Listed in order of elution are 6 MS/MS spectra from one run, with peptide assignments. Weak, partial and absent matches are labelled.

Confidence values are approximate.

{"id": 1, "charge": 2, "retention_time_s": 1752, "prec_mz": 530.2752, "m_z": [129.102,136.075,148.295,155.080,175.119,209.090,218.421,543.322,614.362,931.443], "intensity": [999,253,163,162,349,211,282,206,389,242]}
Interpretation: KDSDAPIGTR
Confidence: 0.90
Alternative assignments: nothing close
Molecular formula: C43H74N14O17
Ions assigned: 614.362 = y6 | 175.119 = y1 | 931.443 = y9 | 543.322 = y5

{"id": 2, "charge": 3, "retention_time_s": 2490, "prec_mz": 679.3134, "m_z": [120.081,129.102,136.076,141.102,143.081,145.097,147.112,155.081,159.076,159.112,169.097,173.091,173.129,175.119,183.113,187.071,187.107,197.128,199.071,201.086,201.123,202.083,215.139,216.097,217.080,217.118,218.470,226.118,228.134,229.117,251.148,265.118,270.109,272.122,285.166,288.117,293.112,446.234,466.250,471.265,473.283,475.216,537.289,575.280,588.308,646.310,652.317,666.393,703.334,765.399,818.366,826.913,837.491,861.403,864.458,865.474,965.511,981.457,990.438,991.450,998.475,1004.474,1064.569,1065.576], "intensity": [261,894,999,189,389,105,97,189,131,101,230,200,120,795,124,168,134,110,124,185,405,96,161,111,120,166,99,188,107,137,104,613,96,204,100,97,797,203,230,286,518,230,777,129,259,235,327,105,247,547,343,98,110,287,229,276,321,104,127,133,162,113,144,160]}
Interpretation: ATAESEAASNLESQAEGVDR picked at isotope +1
Confidence: 0.90
Alternative assignments: nothing close
Molecular formula: C80H131N25O37
Ions assigned: 175.119 = y1 | 818.366 = b9 | 861.403 = y8 | 646.310 = y6 | 446.234 = y4 | 173.091 = b2 | 155.081 = b2-H2O | 226.118 = b3-H2O | 991.450 = y9 isotope | 575.280 = y5 | 990.438 = y9 | 145.097 = a2

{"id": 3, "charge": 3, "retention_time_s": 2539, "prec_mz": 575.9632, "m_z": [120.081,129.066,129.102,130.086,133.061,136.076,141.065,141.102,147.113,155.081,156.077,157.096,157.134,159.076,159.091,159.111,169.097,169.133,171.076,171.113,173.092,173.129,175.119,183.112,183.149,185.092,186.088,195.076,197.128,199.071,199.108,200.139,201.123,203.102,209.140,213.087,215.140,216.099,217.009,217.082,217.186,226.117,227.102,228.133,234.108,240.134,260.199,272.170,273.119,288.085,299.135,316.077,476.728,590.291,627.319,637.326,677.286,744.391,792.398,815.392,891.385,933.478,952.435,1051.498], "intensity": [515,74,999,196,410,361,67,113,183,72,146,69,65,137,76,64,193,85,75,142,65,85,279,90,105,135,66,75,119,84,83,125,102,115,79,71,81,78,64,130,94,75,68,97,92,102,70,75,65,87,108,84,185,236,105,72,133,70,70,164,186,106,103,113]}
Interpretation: KGDATNLDHVQVLTTN
Confidence: 0.90
Alternative assignments: nothing close
Molecular formula: C72H120N22O27
Ions assigned: 133.061 = y1 | 590.291 = b11++ | 169.097 = b2-NH3 | 476.728 = b9++ | 815.392 = b8 | 217.082 = y2-NH3 | 1051.498 = b10 | 627.319 = y11++ | 952.435 = b9 | 234.108 = y2 | 216.099 = y2-H2O

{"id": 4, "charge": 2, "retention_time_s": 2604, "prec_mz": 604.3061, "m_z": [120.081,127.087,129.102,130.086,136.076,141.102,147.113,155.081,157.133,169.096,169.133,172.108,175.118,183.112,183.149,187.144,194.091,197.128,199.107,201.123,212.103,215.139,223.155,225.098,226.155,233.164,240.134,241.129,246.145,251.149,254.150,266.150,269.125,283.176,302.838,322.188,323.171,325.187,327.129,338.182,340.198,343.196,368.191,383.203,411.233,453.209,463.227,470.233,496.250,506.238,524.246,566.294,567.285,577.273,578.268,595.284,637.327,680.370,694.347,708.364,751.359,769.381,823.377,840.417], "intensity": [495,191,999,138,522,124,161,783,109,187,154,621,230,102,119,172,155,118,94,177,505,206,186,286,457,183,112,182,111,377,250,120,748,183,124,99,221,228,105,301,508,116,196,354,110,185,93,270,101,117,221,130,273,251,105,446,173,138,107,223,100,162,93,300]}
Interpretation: GGPGVAADLSHIN
Confidence: 0.90
Alternative assignments: GGPGVAADISHIN (0.10)
Molecular formula: C51H82N16O18
Ions assigned for the first candidate: 269.125 = b4 | 340.198 = a5 | 212.103 = b3 | 383.203 = y3 | 338.182 = internal LSH | 840.417 = y8 | 567.285 = y12-NH3++ | 470.233 = y4 | 254.150 = internal PGV | 325.187 = internal PGVA | 368.191 = b5 | 453.209 = y4-NH3 | 241.129 = a4 | 769.381 = y7 | 194.091 = b3-H2O | 566.294 = y5-NH3 | 246.145 = y2 | 751.359 = y7-H2O

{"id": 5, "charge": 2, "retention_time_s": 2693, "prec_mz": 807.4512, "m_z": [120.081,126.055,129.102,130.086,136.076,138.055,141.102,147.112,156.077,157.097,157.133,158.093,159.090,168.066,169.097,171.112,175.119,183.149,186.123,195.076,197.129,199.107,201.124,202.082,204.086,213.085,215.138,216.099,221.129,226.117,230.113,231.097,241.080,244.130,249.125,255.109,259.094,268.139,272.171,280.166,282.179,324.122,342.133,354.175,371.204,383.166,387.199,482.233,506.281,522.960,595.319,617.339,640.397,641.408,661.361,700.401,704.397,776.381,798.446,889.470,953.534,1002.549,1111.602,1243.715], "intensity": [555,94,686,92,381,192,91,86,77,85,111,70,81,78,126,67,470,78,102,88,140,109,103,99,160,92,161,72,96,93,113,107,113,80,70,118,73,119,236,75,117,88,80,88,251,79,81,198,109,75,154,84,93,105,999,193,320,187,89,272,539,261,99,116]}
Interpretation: VDRQIILDTGVTQR
Confidence: 0.75
Alternative assignments: anything else (0.25)
Ions assigned: 661.361 = y6 | 953.534 = b8 | 175.119 = y1 | 889.470 = y8 | 1002.549 = y9 | 371.204 = b3 | 482.233 = b4-NH3 | 700.401 = y12++ | 776.381 = y7 | 595.319 = b5-NH3 | 1243.715 = y11 | 1111.602 = b10 | 798.446 = precursor-H2O++ | 354.175 = b3-NH3 | 387.199 = y3-NH3 | 158.093 = y1-NH3

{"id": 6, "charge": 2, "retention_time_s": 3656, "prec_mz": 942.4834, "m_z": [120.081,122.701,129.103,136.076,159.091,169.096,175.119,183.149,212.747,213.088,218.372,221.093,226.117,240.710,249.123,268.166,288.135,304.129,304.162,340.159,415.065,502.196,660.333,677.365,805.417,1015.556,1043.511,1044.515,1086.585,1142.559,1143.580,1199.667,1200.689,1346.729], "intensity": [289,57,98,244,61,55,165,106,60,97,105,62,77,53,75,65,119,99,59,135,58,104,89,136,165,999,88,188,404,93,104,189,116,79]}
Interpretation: SEYGTFLAPLGAPYIER
Confidence: 0.99
Alternative assignments: nothing close
Molecular formula: C88H130N20O26
Ions assigned: 1015.556 = y9 | 1086.585 = y10 | 120.081 = Imm-F | 136.076 = Imm-Y | 1199.667 = y11 | 175.119 = y1 | 805.417 = y7 | 677.365 = y5 | 660.333 = y5-NH3 | 1346.729 = y12 | 226.117 = internal GAP | 249.123 = internal TF | 268.166 = internal PLG | 221.093 = internal YG | 304.162 = y2 | 169.096 = internal AP

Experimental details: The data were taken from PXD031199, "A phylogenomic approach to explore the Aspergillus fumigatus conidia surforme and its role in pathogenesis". Recorded for this sample: material: conidial surface peptides (trypsin shaving); medium: potato dextrose agar. Cleavage enzyme: trypsin. Instrument used: Q Exactive HF.